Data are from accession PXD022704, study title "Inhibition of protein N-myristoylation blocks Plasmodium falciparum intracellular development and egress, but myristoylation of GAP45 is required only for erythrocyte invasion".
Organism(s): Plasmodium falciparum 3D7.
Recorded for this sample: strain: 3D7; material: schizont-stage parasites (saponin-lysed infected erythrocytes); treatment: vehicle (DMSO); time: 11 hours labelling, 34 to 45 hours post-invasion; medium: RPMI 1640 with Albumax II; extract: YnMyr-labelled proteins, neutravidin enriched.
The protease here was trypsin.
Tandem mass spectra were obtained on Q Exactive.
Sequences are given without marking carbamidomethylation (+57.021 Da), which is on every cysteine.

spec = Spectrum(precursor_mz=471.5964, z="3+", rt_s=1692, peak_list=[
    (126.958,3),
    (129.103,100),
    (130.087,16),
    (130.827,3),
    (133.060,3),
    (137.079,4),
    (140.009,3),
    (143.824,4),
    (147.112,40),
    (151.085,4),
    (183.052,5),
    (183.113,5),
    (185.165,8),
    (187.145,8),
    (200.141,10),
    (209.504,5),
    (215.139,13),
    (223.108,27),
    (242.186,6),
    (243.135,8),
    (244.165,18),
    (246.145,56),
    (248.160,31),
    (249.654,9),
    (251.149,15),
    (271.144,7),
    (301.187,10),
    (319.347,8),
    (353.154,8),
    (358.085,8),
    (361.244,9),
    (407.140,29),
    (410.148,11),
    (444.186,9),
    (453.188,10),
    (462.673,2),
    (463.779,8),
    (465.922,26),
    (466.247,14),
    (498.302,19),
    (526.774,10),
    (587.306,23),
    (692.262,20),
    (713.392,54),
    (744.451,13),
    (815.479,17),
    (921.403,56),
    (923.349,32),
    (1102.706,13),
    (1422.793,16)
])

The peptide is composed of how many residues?
It contains 12 residues.

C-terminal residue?
The residue is lysine (K).

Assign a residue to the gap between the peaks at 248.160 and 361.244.
Gap 113.084: leucine or isoleucine (L/I), residue mass 113.084.

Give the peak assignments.
y1 +K at 147.112; y2 +T at 248.160; y3 +I at 361.244; y4 +H at 498.302; y4++ at 249.654; y6 +SQ at 713.392; b2 +KL at 242.186; b5 +EDT at 587.306; b9++ at 526.774; y1-H2O at 129.103; y1-NH3 at 130.087; prec-NH3+++ at 465.922; internal SQH at 353.154

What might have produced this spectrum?
KLEDTLSQHITK
Reliability: 99%

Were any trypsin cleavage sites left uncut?
The number of missed sites is 1: after K1.

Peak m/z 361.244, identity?
For m/z 361.244, the assignment is y3: the last 3 residues (ITK), charge 1+.